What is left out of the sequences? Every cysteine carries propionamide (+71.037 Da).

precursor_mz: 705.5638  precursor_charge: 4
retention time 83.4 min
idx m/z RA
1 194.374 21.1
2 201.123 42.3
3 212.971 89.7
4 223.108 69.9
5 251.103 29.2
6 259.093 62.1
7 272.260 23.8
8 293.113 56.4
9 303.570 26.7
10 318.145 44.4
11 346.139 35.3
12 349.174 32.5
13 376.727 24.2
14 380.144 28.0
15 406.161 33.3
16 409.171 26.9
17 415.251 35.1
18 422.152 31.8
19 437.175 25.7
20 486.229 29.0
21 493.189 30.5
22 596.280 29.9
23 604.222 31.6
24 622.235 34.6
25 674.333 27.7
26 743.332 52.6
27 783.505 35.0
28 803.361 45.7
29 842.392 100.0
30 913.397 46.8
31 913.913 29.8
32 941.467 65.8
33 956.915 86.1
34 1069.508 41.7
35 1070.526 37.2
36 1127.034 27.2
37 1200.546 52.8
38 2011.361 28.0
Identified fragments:
| m/z | ion |
|---|---|
| 349.174 | y3 +SDK |
| 486.229 | y4 +H |
| 743.332 | y6 +EQ |
| 842.392 | y7 +V |
| 941.467 | y8 +V |
| 1069.508 | y9 +Q |
| 1200.546 | y10 +M |
| 674.333 | y11++ +F |
| 803.361 | y13++ +EE |
| 913.397 | y15++ +GY |
| 956.915 | y16++ +S |
| 493.189 | b4 |
| 622.235 | b5 +E |
| 596.280 | y5-H2O |
| 346.139 | b3-H2O |
| 604.222 | b5-H2O |
| 223.108 | int(SY-CO) |
| 251.103 | int(SY) |
| 259.093 | int(EE) |
| 293.113 | int(YE) |
| 380.144 | int(SYE) |
| 406.161 | int(EEF) |
| 422.152 | int(YEE) |
Ranking:
- (+42.01)-ASYEEVSVSGYEEFMQVVEQHSDK	secure, 99%
Molecular formula: C122H179N29O46S
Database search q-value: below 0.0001
Taxon: Bos taurus
Precursor neutral mass: 2818.226 Da

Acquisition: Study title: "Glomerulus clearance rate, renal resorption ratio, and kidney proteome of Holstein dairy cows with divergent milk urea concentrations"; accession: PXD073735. Taxonomy: Bos taurus. Recorded for this sample: strain: German Holstein; material: kidney cortex and medulla; medium: total mixed ration, 15% crude protein. Proteins were subjected to digestion with trypsin. The mass spectrometer used for acquisition was Q Exactive HF.